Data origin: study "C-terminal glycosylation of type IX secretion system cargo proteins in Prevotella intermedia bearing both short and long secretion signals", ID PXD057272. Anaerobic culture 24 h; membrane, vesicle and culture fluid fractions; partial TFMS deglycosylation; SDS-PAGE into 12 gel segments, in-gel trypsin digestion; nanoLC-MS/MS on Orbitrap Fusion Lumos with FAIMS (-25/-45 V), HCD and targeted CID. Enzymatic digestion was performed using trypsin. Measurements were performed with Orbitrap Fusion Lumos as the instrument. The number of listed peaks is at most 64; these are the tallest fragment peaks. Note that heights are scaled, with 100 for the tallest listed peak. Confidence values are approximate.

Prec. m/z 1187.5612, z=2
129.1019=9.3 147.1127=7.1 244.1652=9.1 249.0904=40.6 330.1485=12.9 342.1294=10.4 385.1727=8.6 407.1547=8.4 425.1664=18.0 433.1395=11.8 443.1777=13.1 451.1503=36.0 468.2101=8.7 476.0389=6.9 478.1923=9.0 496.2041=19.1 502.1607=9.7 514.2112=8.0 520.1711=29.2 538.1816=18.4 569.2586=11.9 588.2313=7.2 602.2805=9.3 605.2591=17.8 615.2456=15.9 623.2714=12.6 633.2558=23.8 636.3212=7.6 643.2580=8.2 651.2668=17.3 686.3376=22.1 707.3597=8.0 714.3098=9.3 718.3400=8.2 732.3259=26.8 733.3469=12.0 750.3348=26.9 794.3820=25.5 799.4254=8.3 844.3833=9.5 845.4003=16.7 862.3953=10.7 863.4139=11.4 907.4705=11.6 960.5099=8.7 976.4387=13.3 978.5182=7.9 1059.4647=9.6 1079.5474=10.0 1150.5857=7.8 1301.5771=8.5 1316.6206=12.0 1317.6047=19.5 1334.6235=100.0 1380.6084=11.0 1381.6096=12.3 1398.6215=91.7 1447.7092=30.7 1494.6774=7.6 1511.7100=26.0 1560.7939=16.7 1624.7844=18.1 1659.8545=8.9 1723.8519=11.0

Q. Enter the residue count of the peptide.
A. 20 amino acid residues.

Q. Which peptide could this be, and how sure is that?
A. M[Oxidation]TSDSIVIIPTYNEKENM[Oxidation]EK
Match confidence: 99%
Other contenders: none in contention

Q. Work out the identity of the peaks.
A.
147.1127	y1
1301.5771	y10
1398.6215	y11
1511.7100	y12
1624.7844	y13
1723.8519	y14
249.0904	b2
451.1503	b4
538.1816	b5
651.2668	b6
750.3348	b7
863.4139	b8
129.1019	y1-H2O
602.2805	y5-CH4SO
1334.6235	y11-CH4SO
1380.6084	y11-H2O
1447.7092	y12-CH4SO
1494.6774	y12-NH3
1560.7939	y13-CH4SO
1659.8545	y14-CH4SO
433.1395	b4-H2O
520.1711	b5-H2O
633.2558	b6-H2O
686.3376	b7-CH4SO
732.3259	b7-H2O
799.4254	b8-CH4SO
845.4003	b8-H2O
623.2714	a6
407.1547	YNE internal
605.2591	PTYNE internal
733.3469	PTYNEK internal
1381.6096	y11-H2O 13C